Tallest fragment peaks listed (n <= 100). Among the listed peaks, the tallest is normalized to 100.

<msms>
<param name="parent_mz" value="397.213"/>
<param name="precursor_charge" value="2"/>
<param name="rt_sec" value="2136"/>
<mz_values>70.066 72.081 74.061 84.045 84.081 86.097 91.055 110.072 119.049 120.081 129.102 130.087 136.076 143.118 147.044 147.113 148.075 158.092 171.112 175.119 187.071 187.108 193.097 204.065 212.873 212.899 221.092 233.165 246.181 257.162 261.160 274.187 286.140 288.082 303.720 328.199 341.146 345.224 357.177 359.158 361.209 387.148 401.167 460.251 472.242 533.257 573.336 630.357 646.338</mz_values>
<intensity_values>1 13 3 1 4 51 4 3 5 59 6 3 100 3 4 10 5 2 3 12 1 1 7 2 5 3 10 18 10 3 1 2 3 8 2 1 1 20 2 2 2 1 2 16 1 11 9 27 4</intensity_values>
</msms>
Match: YGLDAVR [99%]
Elemental formula: C35H56N10O11
Theoretical neutral mass: 792.4130 Da
Explained intensity: 61%
Bond coverage: 6 of 6
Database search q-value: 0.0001
Protein match: Methionine--tRNA ligase (metG, A0A3F3HG39)
Residues: 327-333
Peak identities:
- 72.08: V immonium
- 86.10: L/I immonium
- 136.08: Y immonium
- 143.12: int GL-CO
- 158.09: y1-NH3
- 171.11: int GL
- 175.12: y1
- 187.07: int DA
- 193.10: a2
- 221.09: b2
- 257.16: y2-NH3
- 274.19: y2
- 286.14: int GLD
- 328.20: y3-NH3
- 345.22: y3
- 357.18: int GLDA
- 460.25: y4
- 573.34: y5
- 630.36: y6

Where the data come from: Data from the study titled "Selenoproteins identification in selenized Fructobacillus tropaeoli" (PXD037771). The sample was obtained from Fructobacillus tropaeoli. The digesting enzyme was trypsin. How were the spectra acquired? On Q Exactive HF, using HCD.